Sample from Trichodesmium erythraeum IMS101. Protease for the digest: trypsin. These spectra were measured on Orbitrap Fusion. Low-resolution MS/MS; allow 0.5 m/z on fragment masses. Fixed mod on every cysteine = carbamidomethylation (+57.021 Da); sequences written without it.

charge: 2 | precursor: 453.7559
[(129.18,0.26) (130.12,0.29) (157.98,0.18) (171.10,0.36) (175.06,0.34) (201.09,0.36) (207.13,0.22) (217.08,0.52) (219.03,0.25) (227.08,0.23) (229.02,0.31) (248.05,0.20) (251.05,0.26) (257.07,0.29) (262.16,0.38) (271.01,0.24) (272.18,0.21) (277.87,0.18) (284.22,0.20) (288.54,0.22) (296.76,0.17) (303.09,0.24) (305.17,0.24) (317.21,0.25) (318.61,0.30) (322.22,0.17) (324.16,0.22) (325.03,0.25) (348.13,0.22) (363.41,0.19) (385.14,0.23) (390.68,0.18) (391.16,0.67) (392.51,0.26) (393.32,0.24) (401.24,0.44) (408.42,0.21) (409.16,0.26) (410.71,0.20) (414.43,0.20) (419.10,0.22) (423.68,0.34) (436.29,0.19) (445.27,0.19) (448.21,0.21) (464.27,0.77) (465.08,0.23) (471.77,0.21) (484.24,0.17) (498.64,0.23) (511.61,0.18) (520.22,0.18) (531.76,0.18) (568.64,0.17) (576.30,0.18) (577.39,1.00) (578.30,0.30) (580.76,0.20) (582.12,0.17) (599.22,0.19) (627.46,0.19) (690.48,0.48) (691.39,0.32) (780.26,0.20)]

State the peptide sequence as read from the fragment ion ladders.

Precursor at m/z 453.7559 and 2+, hence neutral mass 905.497 Da.

y ladder as read from the C-terminus, with water plus a proton (19.018) as the base:
y1 175.06: +156.04 = R
y2 322.22: +147.16 = F
y4 464.27: +142.05 = possibly A + A
y5 577.39: +113.12 = L/I
y6 690.48: +113.09 = L/I
Final y -> MH+: 216.02 = a gap (could be D + T, or E + S, in either order)

These singly charged ions give only part of the sequence: [gap 216.02]LL[gap 142.05]FR. Any L could be I.

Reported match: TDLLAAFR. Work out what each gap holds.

216.02 = TD (calculated 216.075)
142.05 = AA (calculated 142.074)
Peptide mass: 905.497 Da (calculated).

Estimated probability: 99%
Ions assigned:
m/z 175.06: y1
m/z 322.22: y2
m/z 464.27: y4
m/z 577.39: y5
m/z 690.48: y6
m/z 217.08: b2
m/z 305.17: y2-NH3
m/z 465.08: y4+i
m/z 578.30: y5+i